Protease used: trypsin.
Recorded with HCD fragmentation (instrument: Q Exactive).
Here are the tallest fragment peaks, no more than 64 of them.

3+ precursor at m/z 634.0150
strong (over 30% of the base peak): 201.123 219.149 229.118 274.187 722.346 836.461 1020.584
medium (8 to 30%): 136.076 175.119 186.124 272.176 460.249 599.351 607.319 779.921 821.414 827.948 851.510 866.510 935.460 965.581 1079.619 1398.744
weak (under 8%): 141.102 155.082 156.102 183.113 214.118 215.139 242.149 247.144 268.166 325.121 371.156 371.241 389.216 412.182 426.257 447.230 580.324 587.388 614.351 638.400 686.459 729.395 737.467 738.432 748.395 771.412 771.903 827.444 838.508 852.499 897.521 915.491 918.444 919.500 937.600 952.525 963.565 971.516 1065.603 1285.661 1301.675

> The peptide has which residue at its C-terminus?
Arginine [R].

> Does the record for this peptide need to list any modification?
Nope.

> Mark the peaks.
175.119 y1, 274.187 y2, 389.216 y3, 460.249 y4, 607.319 y5, 722.346 y6, 821.414 y7, 935.460 y8, 1301.675 y12, 729.395 y13(2+), 779.921 y14(2+), 836.461 y15(2+), 229.118 b2, 599.351 b5, 866.510 b8, 965.581 b9, 1079.619 b10, 771.412 y14-NH3(2+), 827.948 y15-NH3(2+), 201.123 a2, 838.508 a8, 155.082 internal PG, 186.124 internal VN-CO, 214.118 internal VN, 215.139 internal IT, 268.166 internal PGL, 371.241 internal ITR, 771.903 y14-NH3(2+)+i

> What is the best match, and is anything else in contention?
DIITRPGLVNVDFADVR [0.99]

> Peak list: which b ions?
b2, b5, b8, b9 and b10.

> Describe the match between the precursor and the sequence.
Theory gives m/z 634.0144; the error is then +0.9 ppm.

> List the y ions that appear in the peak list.
y1, y2, y3, y4, y5, y6, y7, y8, y12, y13, y14 and y15.

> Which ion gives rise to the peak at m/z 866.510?
The ion b8 gives the peak at m/z 866.510; it corresponds to the first 8 residues (DIITRPGL), charge 1+.